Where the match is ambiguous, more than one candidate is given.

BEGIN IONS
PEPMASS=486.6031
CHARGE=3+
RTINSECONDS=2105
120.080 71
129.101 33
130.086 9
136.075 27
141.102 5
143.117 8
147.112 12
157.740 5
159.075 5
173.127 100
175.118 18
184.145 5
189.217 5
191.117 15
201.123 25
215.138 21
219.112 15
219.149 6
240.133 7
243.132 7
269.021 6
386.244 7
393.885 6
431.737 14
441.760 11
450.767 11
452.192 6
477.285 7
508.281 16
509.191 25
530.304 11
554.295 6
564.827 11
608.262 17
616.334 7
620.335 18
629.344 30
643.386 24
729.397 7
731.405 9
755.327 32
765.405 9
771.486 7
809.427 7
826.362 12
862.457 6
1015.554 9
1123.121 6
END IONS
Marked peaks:
a2 173.127
y1 175.118
b2 201.123
internal-LE-CO 215.138
internal-LE 243.132
y6²⁺ 386.244
y7-H2O²⁺ 441.760
y7²⁺ 450.767
y8²⁺ 508.281
y4 530.304
y9²⁺ 564.827
y10-H2O²⁺ 620.335
y10²⁺ 629.344
y5 643.386
precursor²⁺ 729.397
y6 771.486
y8 1015.554
Interpretation: SLEIDEKINQIR, 0.99
Elemental formula: C62H108N18O22; Error: -0.7 ppm; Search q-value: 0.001; Stretches of unproven order: S1-L2, N9-I11

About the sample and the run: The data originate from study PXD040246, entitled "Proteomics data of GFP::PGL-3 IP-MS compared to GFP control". This one is from Caenorhabditis elegans. Experimental condition: material: embryos; treatment: heat stress (26 °C); extract: GFP-Trap immunoprecipitation. Proteins were subjected to digestion with trypsin. Instrument: Orbitrap Exploris 480; fragmentation: HCD.